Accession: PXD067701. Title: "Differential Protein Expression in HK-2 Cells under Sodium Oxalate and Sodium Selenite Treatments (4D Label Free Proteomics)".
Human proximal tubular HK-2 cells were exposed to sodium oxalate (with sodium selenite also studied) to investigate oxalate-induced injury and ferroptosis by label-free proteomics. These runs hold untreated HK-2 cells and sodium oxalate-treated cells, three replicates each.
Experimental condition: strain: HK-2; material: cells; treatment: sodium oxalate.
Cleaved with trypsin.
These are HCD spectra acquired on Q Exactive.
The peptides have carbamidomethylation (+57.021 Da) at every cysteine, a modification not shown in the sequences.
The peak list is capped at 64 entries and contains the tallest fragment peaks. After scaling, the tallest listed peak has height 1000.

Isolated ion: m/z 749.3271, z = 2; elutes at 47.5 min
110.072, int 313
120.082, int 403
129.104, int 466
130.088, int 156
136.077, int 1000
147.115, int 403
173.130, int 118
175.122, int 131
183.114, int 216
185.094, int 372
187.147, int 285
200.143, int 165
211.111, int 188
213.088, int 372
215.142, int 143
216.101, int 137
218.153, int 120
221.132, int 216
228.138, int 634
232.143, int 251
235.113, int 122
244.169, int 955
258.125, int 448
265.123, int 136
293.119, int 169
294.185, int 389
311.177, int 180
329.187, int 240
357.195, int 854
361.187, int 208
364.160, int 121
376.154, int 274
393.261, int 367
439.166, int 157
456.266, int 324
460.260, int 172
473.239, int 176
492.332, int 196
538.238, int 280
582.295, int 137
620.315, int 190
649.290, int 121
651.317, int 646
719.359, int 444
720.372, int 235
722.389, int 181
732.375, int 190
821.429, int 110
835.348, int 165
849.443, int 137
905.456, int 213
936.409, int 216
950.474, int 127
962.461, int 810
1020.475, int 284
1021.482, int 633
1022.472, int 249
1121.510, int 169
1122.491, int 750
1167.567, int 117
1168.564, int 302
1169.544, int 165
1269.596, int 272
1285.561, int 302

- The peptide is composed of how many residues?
  12 residues.

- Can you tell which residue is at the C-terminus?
  It is arginine (R).

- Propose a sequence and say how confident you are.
  DPYCGWCVVEGR (confidence 0.99)

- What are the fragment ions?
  {"136.077": "Imm-Y", "962.461": "y8+", "1122.491": "y9+", "719.359": "y6+", "185.094": "a2+", "213.088": "b2+", "1285.561": "y10+", "376.154": "b3+", "232.143": "y2+", "361.187": "y3+", "460.260": "y4+", "175.122": "y1+"}

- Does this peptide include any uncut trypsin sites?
  No missed cleavages.

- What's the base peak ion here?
  At m/z 136.077 the ion is Imm-Y, which denotes the immonium ion of tyrosine.

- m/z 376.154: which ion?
  Peak m/z 376.154 -> b3+: the first 3 residues (DPY), charge 1+.